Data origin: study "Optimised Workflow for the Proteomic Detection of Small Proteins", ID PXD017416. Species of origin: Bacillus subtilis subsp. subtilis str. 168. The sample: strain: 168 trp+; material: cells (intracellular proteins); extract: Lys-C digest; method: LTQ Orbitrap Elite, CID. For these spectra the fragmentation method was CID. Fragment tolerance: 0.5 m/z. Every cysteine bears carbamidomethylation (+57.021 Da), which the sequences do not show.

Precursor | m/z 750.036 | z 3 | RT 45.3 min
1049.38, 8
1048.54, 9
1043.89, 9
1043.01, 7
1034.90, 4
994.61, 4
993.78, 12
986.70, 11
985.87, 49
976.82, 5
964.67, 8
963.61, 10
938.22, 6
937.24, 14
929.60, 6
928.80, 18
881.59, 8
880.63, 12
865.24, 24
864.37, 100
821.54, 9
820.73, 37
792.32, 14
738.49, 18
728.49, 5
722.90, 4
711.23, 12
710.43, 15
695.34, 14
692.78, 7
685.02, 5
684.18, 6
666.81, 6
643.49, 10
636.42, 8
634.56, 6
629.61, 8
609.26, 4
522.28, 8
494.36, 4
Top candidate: YDNESGYSNRVVDLAAYIAK
Posterior probability: 0.99
Modified residues: none | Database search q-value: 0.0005 | From protein: Glyceraldehyde-3-phosphate dehydrogenase 1 (gapA, P09124) | Position in protein: 313-332 | Organism: Bacillus subtilis | Neutral mass: 2247.086 Da
Explained peaks:
  494.36 y4
  522.28 b4
  609.26 b5
  636.42 y6
  643.49 b11(2+)
  692.78 b12(2+)
  710.43 y13(2+)
  792.32 y14(2+)
  820.73 y15(2+)
  864.37 y8 or y16(2+)
  928.80 y17(2+)
  963.61 y9
  964.67 y9 iso1
  985.87 y18(2+)